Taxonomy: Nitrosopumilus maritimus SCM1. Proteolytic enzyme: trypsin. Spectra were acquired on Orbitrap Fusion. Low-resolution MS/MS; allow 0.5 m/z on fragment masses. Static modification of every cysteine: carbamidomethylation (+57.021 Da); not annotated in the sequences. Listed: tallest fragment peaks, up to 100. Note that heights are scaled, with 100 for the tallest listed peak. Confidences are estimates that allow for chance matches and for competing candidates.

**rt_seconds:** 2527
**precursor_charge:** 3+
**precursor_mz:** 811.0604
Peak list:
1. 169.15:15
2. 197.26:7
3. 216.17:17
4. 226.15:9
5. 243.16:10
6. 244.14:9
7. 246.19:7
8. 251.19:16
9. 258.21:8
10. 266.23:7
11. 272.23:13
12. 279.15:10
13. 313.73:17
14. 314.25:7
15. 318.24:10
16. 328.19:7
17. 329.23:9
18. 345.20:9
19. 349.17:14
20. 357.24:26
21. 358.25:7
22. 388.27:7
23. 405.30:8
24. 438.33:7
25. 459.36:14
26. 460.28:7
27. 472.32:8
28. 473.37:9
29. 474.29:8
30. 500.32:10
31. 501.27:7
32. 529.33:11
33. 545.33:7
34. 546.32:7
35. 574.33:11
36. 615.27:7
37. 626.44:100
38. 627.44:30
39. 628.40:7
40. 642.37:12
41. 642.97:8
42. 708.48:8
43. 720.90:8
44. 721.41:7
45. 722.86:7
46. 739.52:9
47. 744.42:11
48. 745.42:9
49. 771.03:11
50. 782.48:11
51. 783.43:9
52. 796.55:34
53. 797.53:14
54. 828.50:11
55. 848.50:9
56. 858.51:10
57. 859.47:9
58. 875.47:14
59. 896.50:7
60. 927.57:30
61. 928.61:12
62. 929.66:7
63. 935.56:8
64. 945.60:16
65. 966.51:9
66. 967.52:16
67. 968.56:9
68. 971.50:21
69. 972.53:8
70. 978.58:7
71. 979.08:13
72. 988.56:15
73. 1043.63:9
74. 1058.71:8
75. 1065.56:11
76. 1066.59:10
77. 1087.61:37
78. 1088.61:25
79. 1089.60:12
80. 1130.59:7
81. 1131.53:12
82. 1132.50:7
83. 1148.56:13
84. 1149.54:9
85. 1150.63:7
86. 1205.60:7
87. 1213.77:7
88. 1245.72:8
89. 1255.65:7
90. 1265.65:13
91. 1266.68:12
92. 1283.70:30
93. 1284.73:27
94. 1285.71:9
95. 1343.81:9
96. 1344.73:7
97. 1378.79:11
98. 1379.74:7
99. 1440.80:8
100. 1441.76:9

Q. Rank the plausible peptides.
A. QFEINENICPVCMGLPGSLPR - confident, 99%

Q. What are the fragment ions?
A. {"y2 +PR": 272.23, "y4 +SL": 472.32, "y5 +G": 529.33, "y6 +P": 626.44, "y6++": 313.73, "y7 +L": 739.52, "y8 +G": 796.55, "y9 +M": 927.57, "y10 +C": 1087.61, "y12 +PV": 1283.70, "y12++": 642.37, "b3 +QFE": 405.30, "b7": 875.47, "b8 +I": 988.56, "b9 +C": 1148.56, "b10 +P": 1245.72, "b11 +V": 1344.73, "y7-H2O": 721.41, "b2-H2O": 258.21, "b3-NH3": 388.27, "b4-H2O": 500.32, "b9-H2O": 1130.59, "b9-NH3": 1131.53, "b8-NH3 or b17-H2O++": 971.50, "y6 isotope": 627.44, "y8 isotope": 797.53, "y9 isotope": 928.61, "y10 isotope": 1088.61, "b9-NH3 isotope": 1132.50, "b9 isotope": 1149.54, "y12 isotope": 1284.73}

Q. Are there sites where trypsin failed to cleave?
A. No.

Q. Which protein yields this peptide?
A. Aspartyl/glutamyl-tRNA(Asn/Gln) amidotransferase subunit B (gatB, A9A1C9), residues 29 to 49.

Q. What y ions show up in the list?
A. y2, y4, y5, y6, y7, y8, y9, y10 and y12.